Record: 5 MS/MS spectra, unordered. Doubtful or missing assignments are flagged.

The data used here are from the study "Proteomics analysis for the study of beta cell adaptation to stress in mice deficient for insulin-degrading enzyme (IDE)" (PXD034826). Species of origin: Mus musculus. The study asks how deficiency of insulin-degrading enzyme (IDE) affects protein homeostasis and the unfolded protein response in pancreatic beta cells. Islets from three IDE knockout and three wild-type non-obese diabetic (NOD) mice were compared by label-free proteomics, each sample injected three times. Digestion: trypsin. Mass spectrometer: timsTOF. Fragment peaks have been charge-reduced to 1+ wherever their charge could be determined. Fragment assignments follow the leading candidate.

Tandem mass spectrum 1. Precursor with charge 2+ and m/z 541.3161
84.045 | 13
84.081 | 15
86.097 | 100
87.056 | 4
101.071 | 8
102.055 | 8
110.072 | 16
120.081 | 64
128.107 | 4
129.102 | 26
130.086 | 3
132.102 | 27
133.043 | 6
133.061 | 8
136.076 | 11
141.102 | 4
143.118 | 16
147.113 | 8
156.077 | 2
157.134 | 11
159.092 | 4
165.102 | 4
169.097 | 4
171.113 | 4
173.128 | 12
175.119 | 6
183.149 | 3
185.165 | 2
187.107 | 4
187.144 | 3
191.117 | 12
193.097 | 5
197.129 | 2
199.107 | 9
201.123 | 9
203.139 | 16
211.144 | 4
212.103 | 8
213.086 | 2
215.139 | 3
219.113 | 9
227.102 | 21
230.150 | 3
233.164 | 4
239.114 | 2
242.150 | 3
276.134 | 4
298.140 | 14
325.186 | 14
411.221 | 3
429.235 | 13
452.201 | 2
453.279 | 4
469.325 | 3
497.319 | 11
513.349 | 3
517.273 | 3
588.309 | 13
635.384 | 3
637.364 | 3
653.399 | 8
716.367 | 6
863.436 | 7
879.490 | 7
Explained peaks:
ion	m/z
y1 +I	132.102
y2 +A	203.139
y4 +PE	429.235
b2 +VT	201.123
b6	653.399
b8 +PE	879.490
y4-H2O	411.221
b6-H2O	635.384
a2	173.128
internal PEA	298.140
internal PNI	325.186
internal KPNI	453.279
immonium E-H2O	84.045
immonium K-NH3	84.081
immonium L/I	86.097
immonium N	87.056
immonium E	102.055
ID: VTKPNIPEAI [low, 50%]

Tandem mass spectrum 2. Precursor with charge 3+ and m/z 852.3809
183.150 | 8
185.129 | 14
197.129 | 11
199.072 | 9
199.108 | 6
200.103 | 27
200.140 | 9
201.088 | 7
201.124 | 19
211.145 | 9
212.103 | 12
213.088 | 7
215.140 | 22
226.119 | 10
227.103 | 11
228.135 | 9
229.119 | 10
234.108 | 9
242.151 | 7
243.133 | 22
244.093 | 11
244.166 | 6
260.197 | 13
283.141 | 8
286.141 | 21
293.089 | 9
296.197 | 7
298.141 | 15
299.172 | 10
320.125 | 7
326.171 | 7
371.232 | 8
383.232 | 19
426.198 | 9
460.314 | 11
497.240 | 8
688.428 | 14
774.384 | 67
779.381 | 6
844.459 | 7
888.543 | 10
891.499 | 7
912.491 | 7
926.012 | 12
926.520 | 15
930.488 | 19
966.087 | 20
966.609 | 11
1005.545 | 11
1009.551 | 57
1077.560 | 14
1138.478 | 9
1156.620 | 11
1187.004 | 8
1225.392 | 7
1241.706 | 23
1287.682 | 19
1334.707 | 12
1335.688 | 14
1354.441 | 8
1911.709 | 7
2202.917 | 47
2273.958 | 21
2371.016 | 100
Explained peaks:
ion	m/z
y2 +LK	260.197
y4 +TV	460.314
y6 +LD	688.428
y8 +SI	888.543
y19	2202.917
y20 +A	2273.958
y21 +P	2371.016
b2 +AI	185.129
internal PAG	226.119
ID: AIPAGC[Carbamidomethyl]GDEEEEEEESILDTVLK plus a sodium ion in place of a proton (+21.982 Da), site not determined [low, 40%]

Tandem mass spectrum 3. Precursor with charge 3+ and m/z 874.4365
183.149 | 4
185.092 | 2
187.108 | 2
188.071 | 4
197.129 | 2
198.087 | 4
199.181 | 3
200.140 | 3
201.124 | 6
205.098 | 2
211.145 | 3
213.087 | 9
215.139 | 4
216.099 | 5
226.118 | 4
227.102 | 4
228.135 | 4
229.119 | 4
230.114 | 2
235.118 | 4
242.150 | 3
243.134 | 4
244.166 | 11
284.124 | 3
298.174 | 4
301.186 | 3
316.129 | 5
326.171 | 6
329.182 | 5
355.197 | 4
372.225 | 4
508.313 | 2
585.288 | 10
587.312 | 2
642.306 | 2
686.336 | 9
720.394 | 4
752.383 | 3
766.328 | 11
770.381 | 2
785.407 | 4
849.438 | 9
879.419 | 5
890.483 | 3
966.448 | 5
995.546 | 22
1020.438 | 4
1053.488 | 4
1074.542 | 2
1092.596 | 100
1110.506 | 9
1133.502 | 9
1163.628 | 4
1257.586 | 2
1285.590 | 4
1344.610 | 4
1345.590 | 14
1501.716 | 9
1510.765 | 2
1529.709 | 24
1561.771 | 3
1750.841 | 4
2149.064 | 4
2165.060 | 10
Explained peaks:
ion	m/z
y2 +PK	244.166
y3 2+ +E	187.108
y5 +PD	585.288
y6 +T	686.336
y7 +V	785.407
y9 +PL	995.546
y10 +P	1092.596
y11 +A	1163.628
y20	2165.060
b3 +GTG	216.099
b4 +L	329.182
b11	1133.502
b13 +PD	1345.590
b15 +IA	1529.709
y3-H2O	355.197
b3-H2O	198.087
a4	301.186
a15	1501.716
internal LP-CO	183.149
internal PD-CO	185.092
internal VT	201.124
internal LP	211.145
internal PD	213.087
internal EL-CO	215.139
internal QP	226.118
internal EP	227.102
internal DI	229.119
internal LQ	242.150
internal EL	243.134
internal LPD	326.171
internal PPLVT	508.313
ID: GTGLQPGEEELPDIAPPLVTPDEPK, carrying a sodium ion in place of a proton (+21.982 Da) at an undetermined site [high, 90%]
From protein: Ubiquitin carboxyl-terminal hydrolase 5 (Usp5, P56399) | Protein positions: 604-628

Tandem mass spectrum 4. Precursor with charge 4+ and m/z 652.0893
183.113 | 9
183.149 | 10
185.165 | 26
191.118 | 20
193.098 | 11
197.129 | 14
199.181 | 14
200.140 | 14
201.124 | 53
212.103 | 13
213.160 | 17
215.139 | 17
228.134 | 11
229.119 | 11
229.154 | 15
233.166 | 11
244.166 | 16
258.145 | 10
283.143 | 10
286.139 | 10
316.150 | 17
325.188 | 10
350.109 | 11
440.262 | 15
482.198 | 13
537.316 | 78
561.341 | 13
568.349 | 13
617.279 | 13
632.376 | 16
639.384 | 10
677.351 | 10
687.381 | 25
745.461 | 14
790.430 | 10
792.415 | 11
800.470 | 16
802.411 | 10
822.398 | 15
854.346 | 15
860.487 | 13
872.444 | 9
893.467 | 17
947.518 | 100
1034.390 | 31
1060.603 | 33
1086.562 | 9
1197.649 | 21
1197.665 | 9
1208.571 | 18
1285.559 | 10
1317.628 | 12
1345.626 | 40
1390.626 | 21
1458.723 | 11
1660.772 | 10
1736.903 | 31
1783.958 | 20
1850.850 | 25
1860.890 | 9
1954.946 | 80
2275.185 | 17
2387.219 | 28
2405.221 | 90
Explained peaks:
ion	m/z
y5	561.341
y6 +A	632.376
y7 +L	745.461
y8 +D	860.487
y9 +S	947.518
y10 +I	1060.603
y11 +H	1197.665
y14 2+ +AWE	792.415
y21	2405.221
y21 3+	802.411
b2 +TV	201.124
b16	1860.890
y19-NH3 2+	1086.562
y21-H2O	2387.219
b2-H2O	183.113
internal VES	316.150
internal ESAH[Carbamidomethyl]	482.198
ID: TVESAH[Carbamidomethyl]VQLAWEHISDLASSVLR [very low, 25%]; else TVE[Carbamidomethyl]SAHVQLAWEHISDLASSVLR [very low, 10%]
The site of the modification is ambiguous.

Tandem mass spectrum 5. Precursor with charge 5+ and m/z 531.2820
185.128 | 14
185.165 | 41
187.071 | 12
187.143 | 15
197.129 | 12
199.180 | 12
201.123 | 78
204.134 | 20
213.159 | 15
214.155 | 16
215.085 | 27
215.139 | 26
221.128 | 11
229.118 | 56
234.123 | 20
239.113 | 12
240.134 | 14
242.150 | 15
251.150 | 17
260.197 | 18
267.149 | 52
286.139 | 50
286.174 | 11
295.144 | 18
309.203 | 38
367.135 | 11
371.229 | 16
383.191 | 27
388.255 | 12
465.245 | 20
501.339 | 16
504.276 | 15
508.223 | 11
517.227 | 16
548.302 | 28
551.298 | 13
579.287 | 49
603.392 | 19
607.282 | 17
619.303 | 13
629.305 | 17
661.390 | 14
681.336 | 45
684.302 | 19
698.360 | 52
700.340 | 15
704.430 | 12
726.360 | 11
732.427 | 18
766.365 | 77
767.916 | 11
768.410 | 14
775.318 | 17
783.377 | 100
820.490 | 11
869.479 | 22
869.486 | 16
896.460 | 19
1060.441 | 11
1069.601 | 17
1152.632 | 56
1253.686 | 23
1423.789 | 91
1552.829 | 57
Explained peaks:
ion	m/z
y5	548.302
y6 +I	661.390
y7 +A	732.427
y8 +H	869.486
y10 +TV	1069.601
b2 +VI	213.159
b4 +HD	465.245
b5 +N	579.287
b6 +F	726.360
b7 +G	783.377
b8 +I	896.460
y11-H2O	1152.632
b7-H2O 2+	383.191
a2	185.165
a6	698.360
internal VEG	286.139
internal AIT	286.174
internal HDN	367.135
ID: VIHDNFGIVEGLM[Carbamidomethyl]TTVHAITATQK [low, 60%]; else VIHDNFGIVE[Carbamidomethyl]GLMTTVHAITATQK [very low, 15%]
The site of the modification is ambiguous.